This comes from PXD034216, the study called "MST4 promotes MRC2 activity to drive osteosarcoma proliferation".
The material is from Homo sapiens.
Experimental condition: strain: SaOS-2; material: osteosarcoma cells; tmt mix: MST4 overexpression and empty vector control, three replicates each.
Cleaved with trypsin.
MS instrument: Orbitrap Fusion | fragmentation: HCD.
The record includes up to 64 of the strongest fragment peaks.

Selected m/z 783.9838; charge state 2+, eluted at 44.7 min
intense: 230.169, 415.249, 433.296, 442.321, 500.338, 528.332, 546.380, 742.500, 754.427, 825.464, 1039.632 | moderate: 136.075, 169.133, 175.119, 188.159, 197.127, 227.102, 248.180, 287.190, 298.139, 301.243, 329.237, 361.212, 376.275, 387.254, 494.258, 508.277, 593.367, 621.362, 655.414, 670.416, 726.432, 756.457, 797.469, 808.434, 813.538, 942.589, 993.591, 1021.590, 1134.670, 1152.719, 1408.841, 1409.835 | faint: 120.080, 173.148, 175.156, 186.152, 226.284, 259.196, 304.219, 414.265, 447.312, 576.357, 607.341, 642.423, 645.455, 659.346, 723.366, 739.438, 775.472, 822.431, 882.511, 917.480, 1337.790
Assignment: [TMT6plex]-GQLPEAPVIGK[TMT6plex]
Chance of being right: 99%
Close rivals: none
Mods: a TMT 6/10/11-plex tag on the N-terminus and a TMT 6/10/11-plex tag on K11
Chemical formula: C66[13C]8H125N15[15N]2O19
Monoisotopic mass: 1565.9547 Da
Precursor mass error: -1.0 ppm
Bonds covered: 8 of 10
Species: Homo sapiens
Residues the ladder does not order: P4-E5, P7-V8
Peak annotations: 415.25 -> b2, 230.17 -> whole tag, 528.33 -> b3, 742.50 -> y5, 1039.63 -> y8, 433.30 -> y2, 500.34 -> a3, 754.43 -> b5, 825.46 -> b6, 546.38 -> y3, 376.28 -> y1, 387.25 -> a2, 813.54 -> y6, 287.19 -> b1, 298.14 -> int PEA, 1021.59 -> b8, 797.47 -> a6, 726.43 -> a5, 1134.67 -> b9, 197.13 -> int PV, 494.26 -> int PEAPV, 227.10 -> int PE, 993.59 -> a8, 1152.72 -> y9, 169.13 -> int PV-CO, 808.43 -> b6-NH3, 607.34 -> int PEAPVI, 259.20 -> a1, 775.47 -> precursor-NH3 2+